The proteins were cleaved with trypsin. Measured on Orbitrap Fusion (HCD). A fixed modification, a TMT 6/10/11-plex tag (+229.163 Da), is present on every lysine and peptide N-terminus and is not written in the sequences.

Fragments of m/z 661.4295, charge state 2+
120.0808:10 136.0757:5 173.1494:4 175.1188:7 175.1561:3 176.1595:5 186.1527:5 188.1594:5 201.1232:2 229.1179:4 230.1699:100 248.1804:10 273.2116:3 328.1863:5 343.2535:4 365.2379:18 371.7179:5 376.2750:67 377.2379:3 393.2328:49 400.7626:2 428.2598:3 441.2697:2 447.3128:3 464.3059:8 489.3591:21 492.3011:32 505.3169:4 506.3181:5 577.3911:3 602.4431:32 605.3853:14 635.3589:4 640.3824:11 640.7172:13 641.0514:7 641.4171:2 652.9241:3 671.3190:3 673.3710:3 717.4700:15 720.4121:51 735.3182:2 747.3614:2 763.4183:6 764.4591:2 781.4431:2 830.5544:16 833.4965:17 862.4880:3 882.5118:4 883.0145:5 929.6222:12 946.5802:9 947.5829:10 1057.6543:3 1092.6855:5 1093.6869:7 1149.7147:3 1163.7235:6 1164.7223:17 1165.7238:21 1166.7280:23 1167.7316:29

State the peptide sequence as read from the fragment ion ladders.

The precursor sits at m/z 661.4295 with charge 2+, so the neutral mass is 1320.844 Da.

y ions, from the C-terminus, starting at water plus a proton (19.018):
y1 376.2750: +357.2572 = K(+229.16)
y2 489.3591: +113.0841 = L/I
y3 602.4431: +113.0840 = L/I
y4 717.4700: +115.0269 = D
y5 830.5544: +113.0844 = L/I
y6 929.6222: +99.0678 = V
Last y ion to whole peptide (MH+): 392.23 = Y with the terminal +229.16

Reading from the N-terminal end, the b series starts at a proton (1.007):
b1 393.2328: +392.2255 = Y with the terminal +229.16
b2 492.3011: +99.0683 = V
b3 605.3853: +113.0842 = L/I
b4 720.4121: +115.0268 = D
b5 833.4965: +113.0844 = L/I
b6 946.5802: +113.0837 = L/I
Subtracting water and the last b ion from MH+: 357.26 = K(+229.16)

The peptide assignment is YVLDIIK, for which the calculated mass is 1320.842 Da. The steps do not tell L from I, so the letters chosen there are not shown by the ladders.

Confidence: 99%
Peak identities: 136.0757 is imm Y, 201.1232 is internal-LD-CO, 229.1179 is internal-LD, 230.1699 is tag ion, 328.1863 is internal-VLD, 365.2379 is a1, 376.2750 is y1, 393.2328 is b1, 441.2697 is internal-VLDI, 464.3059 is a2, 489.3591 is y2, 492.3011 is b2, 577.3911 is a3, 602.4431 is y3, 605.3853 is b3, 717.4700 is y4, 720.4121 is b4, 830.5544 is y5, 833.4965 is b5, 929.6222 is y6, 946.5802 is b6, 947.5829 is b6 isotope